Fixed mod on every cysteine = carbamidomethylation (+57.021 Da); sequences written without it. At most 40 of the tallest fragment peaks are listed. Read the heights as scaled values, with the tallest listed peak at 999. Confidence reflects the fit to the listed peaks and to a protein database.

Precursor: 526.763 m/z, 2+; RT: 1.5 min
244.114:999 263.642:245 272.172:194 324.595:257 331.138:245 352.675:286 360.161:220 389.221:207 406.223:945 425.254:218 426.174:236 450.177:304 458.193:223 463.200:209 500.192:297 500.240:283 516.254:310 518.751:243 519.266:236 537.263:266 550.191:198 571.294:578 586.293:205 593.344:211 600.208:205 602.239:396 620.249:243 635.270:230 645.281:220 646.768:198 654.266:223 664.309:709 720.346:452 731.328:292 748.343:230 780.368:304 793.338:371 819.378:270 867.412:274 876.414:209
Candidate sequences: {"KGSGWMTASK": "confident, 99%"}
Mods: none | Chemical formula: C45H73N13O14S | Monoisotopic mass: 1051.5121 Da | Share of listed intensity explained: 31% | Cleavages seen: 6 of 9 | Neutral mass: 1051.511 Da | Stretches of unproven order: K1-G2, G4-W5, S9-K10
Ions assigned:
331.138	internal-SGW
406.223	y4+
516.254	b5+
519.266	y5-H2O+
537.263	y5+
720.346	a7+
731.328	b7-NH3+
748.343	b7+
780.368	y7+
819.378	b8+
867.412	y8+

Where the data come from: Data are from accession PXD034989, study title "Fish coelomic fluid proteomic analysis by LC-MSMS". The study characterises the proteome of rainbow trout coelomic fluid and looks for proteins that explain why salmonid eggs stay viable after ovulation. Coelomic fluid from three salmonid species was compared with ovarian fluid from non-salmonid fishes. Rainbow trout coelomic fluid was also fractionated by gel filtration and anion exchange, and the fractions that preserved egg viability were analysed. Peptides were produced with trypsin as the protease. Acquisition instrument: timsTOF Pro.